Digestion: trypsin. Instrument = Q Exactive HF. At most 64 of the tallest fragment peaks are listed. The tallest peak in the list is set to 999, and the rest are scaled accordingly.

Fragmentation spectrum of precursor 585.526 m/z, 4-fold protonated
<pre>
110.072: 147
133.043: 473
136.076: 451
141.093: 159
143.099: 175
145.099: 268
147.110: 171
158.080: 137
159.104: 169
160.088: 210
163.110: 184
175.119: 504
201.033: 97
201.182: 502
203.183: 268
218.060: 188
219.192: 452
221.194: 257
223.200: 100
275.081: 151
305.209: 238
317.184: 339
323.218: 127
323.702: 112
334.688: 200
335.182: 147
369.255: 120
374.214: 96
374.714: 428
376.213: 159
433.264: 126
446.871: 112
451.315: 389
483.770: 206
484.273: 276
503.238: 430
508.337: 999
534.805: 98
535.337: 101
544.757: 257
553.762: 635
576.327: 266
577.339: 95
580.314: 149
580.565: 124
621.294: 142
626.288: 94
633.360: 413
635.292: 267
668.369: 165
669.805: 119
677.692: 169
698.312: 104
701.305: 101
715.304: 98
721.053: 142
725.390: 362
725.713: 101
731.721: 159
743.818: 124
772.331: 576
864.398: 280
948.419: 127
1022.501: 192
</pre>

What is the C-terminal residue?
Lysine (K).

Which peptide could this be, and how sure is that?
[iTRAQ8plex]-RGDPC[Carbamidomethyl]DTYC[Carbamidomethyl]GGAGC[Carbamidomethyl]GK[iTRAQ8plex]
Probability correct: 0.99
Alternative assignments: none close

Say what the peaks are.
451.315 -> y1 +K[iTRAQ8plex]; 508.337 -> y2 +G; 668.369 -> y3 +C[Carbamidomethyl]; 334.688 -> y3²⁺; 725.390 -> y4 +G; 633.360 -> b3 +[iTRAQ8plex]-RGD; 317.184 -> b3²⁺; 503.238 -> b6²⁺ +PC[Carbamidomethyl]D; 553.762 -> b7²⁺ +T; 635.292 -> b8²⁺ +Y; 715.304 -> b9²⁺ +C[Carbamidomethyl]; 743.818 -> b10²⁺ +G; 772.331 -> b11²⁺ +G; 544.757 -> b7-H2O²⁺; 626.288 -> b8-H2O²⁺; 275.081 -> int C[Carbamidomethyl]GG; 133.043 -> imm C(cam); 136.076 -> imm Y

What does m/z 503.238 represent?
The identity of the m/z 503.238 peak is b6²⁺: the first 6 residues (RGDPCD), charge 2+.

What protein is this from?
Laminin subunit beta-1 (C7M84_007646, A0A423TBN1), residues 1254 to 1269.

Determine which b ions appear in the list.
b3, b6, b7, b8, b9, b10 and b11.